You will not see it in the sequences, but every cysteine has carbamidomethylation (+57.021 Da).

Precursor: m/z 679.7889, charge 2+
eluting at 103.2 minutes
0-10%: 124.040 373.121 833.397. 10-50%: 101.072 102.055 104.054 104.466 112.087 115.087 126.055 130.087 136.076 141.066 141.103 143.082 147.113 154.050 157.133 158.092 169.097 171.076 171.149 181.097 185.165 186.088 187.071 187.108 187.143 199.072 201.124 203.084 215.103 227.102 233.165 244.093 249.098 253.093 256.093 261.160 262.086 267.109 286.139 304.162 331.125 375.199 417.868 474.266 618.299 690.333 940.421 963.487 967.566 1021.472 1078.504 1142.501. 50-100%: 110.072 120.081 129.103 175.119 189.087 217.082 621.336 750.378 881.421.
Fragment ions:
  175.119 y1
  304.162 y2
  375.199 y3
  474.266 y4
  621.336 y5
  750.378 y6
  881.421 y7
  1142.501 y10
  217.082 b2
  331.125 b4
  158.092 y1-NH3
  1021.472 y9-CH4SO
  1078.504 y10-CH4SO
  199.072 b2-H2O
  256.093 b3-H2O
  189.087 a2
  187.071 int(EG)
  244.093 int(EGG)
  262.086 int(GGM[+15.9949])
  102.055 imm E
  104.054 imm M
  112.087 imm R-NH3
  120.081 imm F
Sequence: SEGGM[+15.9949]MEFVAER (confidence 98%)
Calculated monoisotopic mass: 1357.5642 Da | Bonds covered: 9 of 11 | Neutral mass: 1357.563 Da | Stretches of unproven order: S1-E2

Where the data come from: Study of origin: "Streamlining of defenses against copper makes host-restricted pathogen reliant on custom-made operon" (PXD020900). Biological source: Bordetella bronchiseptica. French press lysis; ultracentrifugation into soluble and insoluble fractions; short SDS-PAGE stacking, one gel slice per sample, in-gel trypsin digestion; nanoLC C18 500 mm, 170 min gradient; Q Exactive HCD top-15 DDA. Sample conditions: material: cells; medium: Stainer-Scholte medium. Proteins were digested with trypsin. Instrument for these spectra: Q Exactive.